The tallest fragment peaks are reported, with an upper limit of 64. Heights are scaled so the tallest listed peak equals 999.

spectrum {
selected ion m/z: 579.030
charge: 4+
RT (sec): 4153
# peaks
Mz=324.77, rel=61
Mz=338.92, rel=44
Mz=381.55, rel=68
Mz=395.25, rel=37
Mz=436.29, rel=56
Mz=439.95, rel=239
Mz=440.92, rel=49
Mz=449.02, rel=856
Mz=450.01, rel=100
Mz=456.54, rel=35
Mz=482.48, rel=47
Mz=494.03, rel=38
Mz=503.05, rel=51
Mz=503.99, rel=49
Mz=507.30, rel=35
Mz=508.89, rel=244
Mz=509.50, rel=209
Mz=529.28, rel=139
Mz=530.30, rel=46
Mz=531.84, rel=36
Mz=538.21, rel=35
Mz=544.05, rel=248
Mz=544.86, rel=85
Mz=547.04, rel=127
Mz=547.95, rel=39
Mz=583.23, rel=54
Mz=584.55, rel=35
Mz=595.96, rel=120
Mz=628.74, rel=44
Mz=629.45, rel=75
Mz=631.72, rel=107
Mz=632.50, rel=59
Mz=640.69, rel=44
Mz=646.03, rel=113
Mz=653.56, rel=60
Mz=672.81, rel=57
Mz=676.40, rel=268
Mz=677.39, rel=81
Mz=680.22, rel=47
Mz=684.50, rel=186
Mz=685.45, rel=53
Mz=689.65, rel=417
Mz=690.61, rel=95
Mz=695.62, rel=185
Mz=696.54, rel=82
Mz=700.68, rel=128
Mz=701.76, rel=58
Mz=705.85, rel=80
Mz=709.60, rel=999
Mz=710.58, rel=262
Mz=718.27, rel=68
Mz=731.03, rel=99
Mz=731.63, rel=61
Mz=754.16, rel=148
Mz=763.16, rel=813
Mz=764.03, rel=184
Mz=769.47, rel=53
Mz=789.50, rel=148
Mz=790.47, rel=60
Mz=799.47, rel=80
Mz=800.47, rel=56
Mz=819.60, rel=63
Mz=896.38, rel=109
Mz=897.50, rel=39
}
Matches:
- AREGDFIFSKEHPDTFNFR, 99%
PTMs: none
Matched intensity: 54%
Protein: Prostaglandin F2 receptor negative regulator (PTGFRN, F1MT41)
Location: 483-501
Precursor neutral mass: 2312.091 Da
Assigned peaks:
709.60	b(12)²⁺
449.02	y(7)²⁺
763.16	y(12)²⁺
689.65	y(11)²⁺
676.40	b(6)
684.50	y(5)
789.50	b(7)
529.28	b(5)
595.96	y(14)³⁺
646.03	y(10)²⁺
896.38	y(7)
677.39	b(6) M+1
799.47	y(6)
819.60	y(13)²⁺
790.47	b(7) M+1
436.29	y(3)
685.45	y(5) M+1
530.30	b(5) M+1
897.50	y(7) M+1

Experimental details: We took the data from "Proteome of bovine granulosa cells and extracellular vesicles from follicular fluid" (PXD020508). The biological material was derived from Bos taurus. The protein sample was treated with trypsin for digestion. Data acquired on LTQ Orbitrap Velos. Fragment m/z values are accurate only to about 0.5.